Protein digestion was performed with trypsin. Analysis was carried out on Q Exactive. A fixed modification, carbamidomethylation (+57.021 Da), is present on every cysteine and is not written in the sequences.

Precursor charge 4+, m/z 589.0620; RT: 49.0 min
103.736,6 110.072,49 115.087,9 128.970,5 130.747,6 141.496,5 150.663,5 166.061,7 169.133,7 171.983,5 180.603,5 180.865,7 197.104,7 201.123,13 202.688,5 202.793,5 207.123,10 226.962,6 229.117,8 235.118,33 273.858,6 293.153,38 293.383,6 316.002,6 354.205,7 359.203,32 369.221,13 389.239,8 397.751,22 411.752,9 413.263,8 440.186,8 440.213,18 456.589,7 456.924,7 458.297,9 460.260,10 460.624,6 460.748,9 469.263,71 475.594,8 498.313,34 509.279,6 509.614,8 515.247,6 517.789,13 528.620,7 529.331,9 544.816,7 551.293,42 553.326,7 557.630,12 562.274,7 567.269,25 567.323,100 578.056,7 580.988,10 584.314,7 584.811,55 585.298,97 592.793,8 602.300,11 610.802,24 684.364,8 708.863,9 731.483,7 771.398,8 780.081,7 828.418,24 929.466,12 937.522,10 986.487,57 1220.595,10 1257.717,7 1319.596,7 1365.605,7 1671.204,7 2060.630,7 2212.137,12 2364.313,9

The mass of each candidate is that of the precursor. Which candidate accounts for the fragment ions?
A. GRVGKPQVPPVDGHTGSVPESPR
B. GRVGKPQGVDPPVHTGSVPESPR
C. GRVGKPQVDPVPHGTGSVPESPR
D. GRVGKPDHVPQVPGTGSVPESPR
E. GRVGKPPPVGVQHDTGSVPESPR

C
Number of matched b and y ions: 12 for A, 10 for B, 21 for C, 12 for D and 10 for E.

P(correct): 99%
Labelled peaks:
567.323: b11^2
585.298: y5
469.263: b9^2
986.487: y10
584.811: prec-NH3^4
110.072: imm H
293.153: y5^2
498.313: b5
235.118: int(PH)
359.203: y3
828.418: y8
610.802: y12^2
440.213: int(PQVD)
517.789: b10^2
929.466: y9
1220.595: y12
207.123: int(PH-CO)
460.260: b9-H2O^2
937.522: b9
708.863: y14^2
460.748: b9-NH3^2
411.752: b8^2
475.594: b14^3
509.614: b15^3+i
684.364: y6
771.398: y7
562.274: y11^2
456.924: b13^3+i
197.104: b2-NH3
456.589: b13^3
509.279: b15^3